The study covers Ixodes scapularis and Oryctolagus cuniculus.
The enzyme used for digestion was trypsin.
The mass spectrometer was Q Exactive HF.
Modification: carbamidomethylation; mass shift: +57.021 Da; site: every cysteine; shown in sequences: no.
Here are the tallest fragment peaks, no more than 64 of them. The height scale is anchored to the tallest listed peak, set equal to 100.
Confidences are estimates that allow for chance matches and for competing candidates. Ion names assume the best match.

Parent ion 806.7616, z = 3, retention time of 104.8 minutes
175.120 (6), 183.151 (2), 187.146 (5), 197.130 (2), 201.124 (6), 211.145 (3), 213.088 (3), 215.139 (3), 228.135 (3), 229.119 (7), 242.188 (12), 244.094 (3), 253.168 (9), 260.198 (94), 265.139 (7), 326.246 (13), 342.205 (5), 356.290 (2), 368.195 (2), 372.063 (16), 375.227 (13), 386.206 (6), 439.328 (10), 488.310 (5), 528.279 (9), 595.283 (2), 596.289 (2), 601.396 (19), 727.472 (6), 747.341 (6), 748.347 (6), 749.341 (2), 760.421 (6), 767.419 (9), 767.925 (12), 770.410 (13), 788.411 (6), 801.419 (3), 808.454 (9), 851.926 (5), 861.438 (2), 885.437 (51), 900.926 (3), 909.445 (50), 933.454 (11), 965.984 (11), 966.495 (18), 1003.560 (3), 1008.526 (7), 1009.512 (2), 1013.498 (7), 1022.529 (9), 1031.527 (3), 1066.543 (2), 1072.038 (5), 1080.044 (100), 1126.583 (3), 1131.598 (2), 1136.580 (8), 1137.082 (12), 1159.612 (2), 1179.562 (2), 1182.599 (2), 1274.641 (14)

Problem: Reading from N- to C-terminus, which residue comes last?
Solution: Lysine, symbol K.

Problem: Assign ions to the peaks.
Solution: 260.198 (y2), 375.227 (y3), 488.310 (y4), 601.396 (y5), 767.419 (y12++), 528.279 (b4), 770.410 (b6), 885.437 (b7), 1013.498 (b8), 1126.583 (b9), 851.926 (b13++), 909.445 (b14++), 965.984 (b15++), 1022.529 (b16++), 1080.044 (b17++), 242.188 (y2-H2O), 253.168 (b2-NH3), 900.926 (b14-NH3++), 201.124 (int DL-CO), 229.119 (int DL), 244.094 (int DQ), 342.205 (int DLL), 767.925 (y12++ isotope)

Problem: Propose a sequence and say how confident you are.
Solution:
1) LREEIEDQLREYQDLLDIK (confidence 99%)